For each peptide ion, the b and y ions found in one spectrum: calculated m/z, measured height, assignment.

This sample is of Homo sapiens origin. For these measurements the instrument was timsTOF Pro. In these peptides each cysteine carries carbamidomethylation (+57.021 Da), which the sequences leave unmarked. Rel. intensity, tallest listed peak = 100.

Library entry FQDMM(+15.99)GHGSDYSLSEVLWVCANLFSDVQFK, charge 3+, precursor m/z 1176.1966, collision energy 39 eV
276.13	100	b2
422.24	34	y3
723.37	40	y6
807.39	49	y13 2+
851.33	94	b15 2+
870.44	33	y7
900.86	54	b16 2+
957.41	87	b17 2+
983.52	44	y8
1097.56	41	y9
1215.51	33	b21 2+
1329.08	47	b23 2+

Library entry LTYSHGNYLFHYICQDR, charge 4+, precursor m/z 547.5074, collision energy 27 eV
496.22	89	y7 2+
569.76	100	y8 2+
578.24	19	y4
659.31	92	b6
691.32	59	y5
764.85	55	y11 2+
793.36	35	y12 2+
854.38	73	y6
861.89	56	y13 2+
991.44	18	y7

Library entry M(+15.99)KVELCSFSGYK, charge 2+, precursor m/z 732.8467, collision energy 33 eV
276.14	100	b2
367.20	85	y3
375.21	58	b3
454.23	82	y4
504.25	74	b4
601.30	38	y5
688.33	60	y6
848.36	60	y7
1090.49	89	y9
1155.52	41	b10
1189.56	33	y10

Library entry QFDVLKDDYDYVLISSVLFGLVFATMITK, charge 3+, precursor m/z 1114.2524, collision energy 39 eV
248.16	45	y2
361.24	100	y3
490.23	46	b4
492.29	36	y4
593.33	37	y5
603.31	22	b5
664.37	24	y6
751.35	36	b12 2+
807.89	70	b13 2+
811.44	35	y7
864.43	38	b14 2+
907.95	89	b15 2+
910.51	64	y8
1001.00	44	b17 2+
1057.54	52	b18 2+
1080.61	49	y10
1131.07	40	b19 2+
1159.58	52	b20 2+
1227.68	53	y11
1340.76	20	y12

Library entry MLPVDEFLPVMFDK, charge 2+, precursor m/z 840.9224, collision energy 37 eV
245.13	37	b2
262.14	100	y2
342.18	42	b3
409.21	92	y3
441.25	74	b4
540.25	69	y4
685.32	38	b6
736.37	43	y6
832.39	25	b7
849.45	66	y7
945.48	21	b8
996.52	47	y8
1042.53	23	b9
1125.56	62	y9
1240.59	28	y10
1436.71	30	y12

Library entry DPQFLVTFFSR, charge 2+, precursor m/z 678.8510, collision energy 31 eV
341.15	100	b3
409.22	29	y3
488.21	38	b4
556.29	20	y4
601.30	49	b5
657.34	51	y5
700.37	27	b6
756.40	74	y6
869.49	32	y7
1016.56	26	y8
1144.61	17	y9

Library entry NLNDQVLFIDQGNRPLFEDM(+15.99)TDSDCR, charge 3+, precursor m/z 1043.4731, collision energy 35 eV
228.13	43	b2
335.15	56	y2
342.18	60	b3
457.20	23	b4
537.21	41	y4
585.26	29	b5
652.24	48	y5
684.33	68	b6
751.30	53	y12 2+
753.28	18	y6
797.42	9	b7
814.41	52	b14 2+
829.35	69	y13 2+
886.37	33	y14 2+
900.32	35	y7
914.88	20	y15 2+
919.48	54	b16 2+
944.48	42	b8
978.91	37	y16 2+
993.02	40	b17 2+
1036.43	100	y17 2+
1057.54	42	b18 2+
1057.57	32	b9
1092.97	34	y18 2+
1166.50	29	y19 2+
1223.04	71	y20 2+
1291.46	24	y10
1296.61	22	b22 2+
1336.61	48	y22 2+
1394.12	41	y23 2+
1451.14	27	y24 2+
1501.59	5	y12

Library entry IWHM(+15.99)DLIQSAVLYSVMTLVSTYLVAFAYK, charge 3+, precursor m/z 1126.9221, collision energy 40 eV
310.18	71	y2
599.32	60	y5
698.39	54	y6
699.29	67	b5
978.51	76	y17 2+
1003.00	66	b17 2+
1035.06	100	y18 2+
1075.58	41	y9
1109.08	9	b19 2+
1162.61	10	y10
1163.62	19	y21 2+

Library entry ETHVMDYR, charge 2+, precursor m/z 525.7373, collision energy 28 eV
338.18	29	y2
368.16	16	b3
453.21	49	y3
467.22	20	b4
584.25	59	y4
683.32	100	y5
713.29	18	b6
820.38	23	y6
876.36	11	b7
921.42	15	y7

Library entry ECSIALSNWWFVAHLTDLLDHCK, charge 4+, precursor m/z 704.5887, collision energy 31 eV
377.11	46	b3
444.20	47	y3
559.23	98	y4
626.31	74	y10 2+
661.83	79	y11 2+
674.32	81	b6
711.36	35	y12 2+
784.90	91	y13 2+
785.40	100	y6
877.94	50	y14 2+
900.42	22	y7
970.98	82	y15 2+
1001.47	62	y8
1071.51	73	y17 2+
1163.58	74	y19 2+

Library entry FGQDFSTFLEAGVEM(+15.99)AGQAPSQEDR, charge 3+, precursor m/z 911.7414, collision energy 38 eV
290.15	43	y2
333.16	31	b3
366.17	62	y6 2+
401.69	43	y7 2+
419.19	28	y3
448.18	15	b4
465.72	100	y8 2+
494.23	62	y9 2+
595.25	53	b5
603.26	65	y11 2+
667.79	52	y12 2+
682.28	36	b6
717.32	79	y13 2+
731.33	72	y6
745.83	25	y14 2+
781.35	33	y15 2+
783.33	14	b7
802.37	86	y7
845.87	30	y16 2+
902.41	33	y17 2+
930.40	20	b8
930.43	22	y8
975.95	59	y18 2+
987.45	22	y9
1043.48	33	b9
1058.49	42	y10
1143.52	47	y21 2+
1172.53	4	b10
1205.52	12	y11
1243.56	9	b11
1300.58	5	b12
1334.56	38	y12

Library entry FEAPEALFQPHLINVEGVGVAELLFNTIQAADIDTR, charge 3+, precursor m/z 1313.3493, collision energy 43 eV
348.16	100	b3
391.19	41	y3
504.28	57	y4
619.30	26	y5
690.34	51	y6
761.38	6	y7
860.45	40	y15 2+
889.44	14	y8
905.44	36	b8
974.01	45	y18 2+
1033.50	6	b9
1110.08	76	b21 2+
1116.58	41	y21 2+
1174.60	39	b22 2+
1217.61	24	y11
1287.68	38	b24 2+
1380.69	29	b12
1418.24	46	b26 2+
1477.76	48	y13
1517.30	36	y28 2+
1660.37	6	b31 2+

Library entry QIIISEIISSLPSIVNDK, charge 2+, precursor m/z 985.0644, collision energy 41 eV
242.15	70	b2
355.23	67	b3
376.18	96	y3
468.32	100	b4
475.25	97	y4
555.35	69	b5
588.34	6	y5
675.37	39	y6
684.39	86	b6
772.42	35	y7
797.48	47	b7
885.50	52	y8
910.56	49	b8
972.54	45	y9
997.59	45	b9
1059.57	48	y10
1084.62	39	b10
1172.65	27	y11
1197.71	15	b11
1285.74	42	y12

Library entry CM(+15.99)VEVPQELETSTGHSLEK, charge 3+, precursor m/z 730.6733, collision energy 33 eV
308.07	44	b2
407.14	74	b3
476.27	46	y4
480.24	87	y9 2+
536.18	20	b4
544.76	62	y10 2+
601.31	26	y11 2+
613.33	49	y5
635.25	79	b5
670.35	26	y6
732.31	40	b6
771.40	75	y7
778.38	37	y14 2+
827.92	100	y15 2+
858.43	45	y8
860.36	32	b7
892.44	56	y16 2+
901.39	58	b16 2+
941.97	54	y17 2+
959.48	59	y9
989.41	74	b8
1088.52	54	y10
1102.49	38	b9
1201.61	11	y11